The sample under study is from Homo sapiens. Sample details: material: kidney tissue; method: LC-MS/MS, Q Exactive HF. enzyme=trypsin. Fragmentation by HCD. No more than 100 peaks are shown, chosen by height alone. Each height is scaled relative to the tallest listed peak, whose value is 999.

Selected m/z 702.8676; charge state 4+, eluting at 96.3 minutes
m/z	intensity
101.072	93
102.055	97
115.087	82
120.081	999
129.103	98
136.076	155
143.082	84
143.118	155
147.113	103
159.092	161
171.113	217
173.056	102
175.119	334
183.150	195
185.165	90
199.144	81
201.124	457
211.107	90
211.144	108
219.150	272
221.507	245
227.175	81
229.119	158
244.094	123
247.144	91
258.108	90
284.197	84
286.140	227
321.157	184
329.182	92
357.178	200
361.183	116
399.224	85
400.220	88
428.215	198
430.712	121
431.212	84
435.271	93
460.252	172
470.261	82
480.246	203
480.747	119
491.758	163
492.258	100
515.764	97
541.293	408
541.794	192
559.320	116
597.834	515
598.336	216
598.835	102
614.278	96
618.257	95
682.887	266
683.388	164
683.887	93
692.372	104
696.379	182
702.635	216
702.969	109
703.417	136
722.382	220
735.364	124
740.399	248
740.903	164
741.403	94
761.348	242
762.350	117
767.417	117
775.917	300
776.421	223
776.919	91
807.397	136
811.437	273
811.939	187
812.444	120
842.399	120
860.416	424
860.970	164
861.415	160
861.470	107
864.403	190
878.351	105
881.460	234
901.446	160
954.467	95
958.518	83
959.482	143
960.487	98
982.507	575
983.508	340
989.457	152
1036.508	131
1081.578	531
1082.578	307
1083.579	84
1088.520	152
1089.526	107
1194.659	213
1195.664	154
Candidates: {"EVPISN[Deamidated]GSGFVVAADGLIVTNAHVVADR": "99%"}
Formula: C123H198N34O41 | Monoisotopic mass: 2807.4454 Da | Mass error: -1.5 ppm | Matched intensity: 68% | Bonds covered: 17 of 27 | Protein's organism: Homo sapiens | Neutral mass: 2807.441 Da
Annotation: 175.119 (y1); 361.183 (y3); 460.252 (y4); 559.320 (y5); 696.379 (y6); 767.417 (y7); 881.460 (y8); 982.507 (y9); 491.758 (y9(2+)); 1081.578 (y10); 541.293 (y10(2+)); 1194.659 (y11); 597.834 (y11(2+)); 682.887 (y13(2+)); 740.399 (y14(2+)); 775.917 (y15(2+)); 811.437 (y16(2+)); 860.970 (y17(2+)); 229.119 (b2); 989.457 (b10); 1088.520 (b11); 211.107 (b2-18); 102.055 (a1); 201.124 (a2); 115.087 (int AA-28); 143.082 (int AA); 143.118 (int VA-28); 171.113 (int VA); 173.056 (int N[Deamidated]G); 183.150 (int PI-28); 199.144 (int VV); 211.144 (int PI); 219.150 (int FV-28); 227.175 (int LI); 244.094 (int ADG); 247.144 (int FV); 258.108 (int AAD); 284.197 (int GLI); 286.140 (int DGL); 357.178 (int VAAD); 399.224 (int DGLI); 120.081 (Imm-F); 492.258 (y9(2+) iso1); 541.794 (y10(2+) iso1); 598.336 (y11(2+) iso1); 598.835 (y11(2+) iso2); 683.388 (y13(2+) iso1); 683.887 (y13(2+) iso2); 740.903 (y14(2+) iso1); 741.403 (y14(2+) iso2); 776.421 (y15(2+) iso1); 776.919 (y15(2+) iso2); 811.939 (y16(2+) iso1); 812.444 (y16(2+) iso2); 861.470 (y17(2+) iso1); 983.508 (y9 iso1); 1082.578 (y10 iso1); 1083.579 (y10 iso2); 1089.526 (b11 iso1); 1195.664 (y11 iso1)